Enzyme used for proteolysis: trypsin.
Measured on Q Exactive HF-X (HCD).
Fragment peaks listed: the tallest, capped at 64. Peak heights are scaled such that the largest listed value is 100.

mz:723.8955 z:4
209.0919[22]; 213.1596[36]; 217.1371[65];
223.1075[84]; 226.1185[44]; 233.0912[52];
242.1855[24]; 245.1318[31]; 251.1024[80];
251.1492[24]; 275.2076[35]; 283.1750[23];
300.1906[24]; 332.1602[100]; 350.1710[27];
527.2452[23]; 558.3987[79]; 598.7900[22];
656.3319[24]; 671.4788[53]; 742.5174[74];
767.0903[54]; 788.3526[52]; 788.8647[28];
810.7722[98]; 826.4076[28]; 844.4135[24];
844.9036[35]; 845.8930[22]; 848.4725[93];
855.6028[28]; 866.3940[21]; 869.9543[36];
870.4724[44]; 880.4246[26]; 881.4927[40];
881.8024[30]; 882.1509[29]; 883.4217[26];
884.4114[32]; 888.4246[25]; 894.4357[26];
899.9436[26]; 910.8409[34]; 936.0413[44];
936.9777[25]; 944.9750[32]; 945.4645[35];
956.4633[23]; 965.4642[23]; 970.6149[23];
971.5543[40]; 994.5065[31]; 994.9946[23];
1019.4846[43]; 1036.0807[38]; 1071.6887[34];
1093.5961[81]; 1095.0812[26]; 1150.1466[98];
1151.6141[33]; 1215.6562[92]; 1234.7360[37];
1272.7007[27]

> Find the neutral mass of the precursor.
Using (m/z − 1.00728) × 4, the mass is 2891.553 Da.

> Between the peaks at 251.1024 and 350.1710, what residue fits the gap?
Measured gap 99.0686 versus residue mass 99.0684: a match to valine (V).

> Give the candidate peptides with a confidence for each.
1. YSVIMLDEAHERTLYTDIAIGLLKK (99%)

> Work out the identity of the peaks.
213.16 (VI internal), 217.14 (IM-CO internal), 223.11 (a2), 233.09 (b2-H2O), 242.19 (LK internal), 245.13 (IM internal), 251.10 (b2), 275.21 (y2), 300.19 (SVI internal), 332.16 (b3-H2O), 350.17 (b3), 558.40 (y5), 671.48 (y6), 742.52 (y7), 767.09 (y20+++), 810.77 (y21+++), 848.47 (y22+++), 855.60 (y8), 881.49 (y23+++), 936.04 (y16++), 971.55 (y17++), 1019.48 (b17++), 1036.08 (y18++), 1071.69 (y10), 1093.60 (y19++), 1150.15 (y20++), 1215.66 (y21++), 1234.74 (y11)

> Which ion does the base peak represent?
Ion b3-H2O is the peak at m/z 332.1602: the first 3 residues (YSV), charge 1+ after loss of water.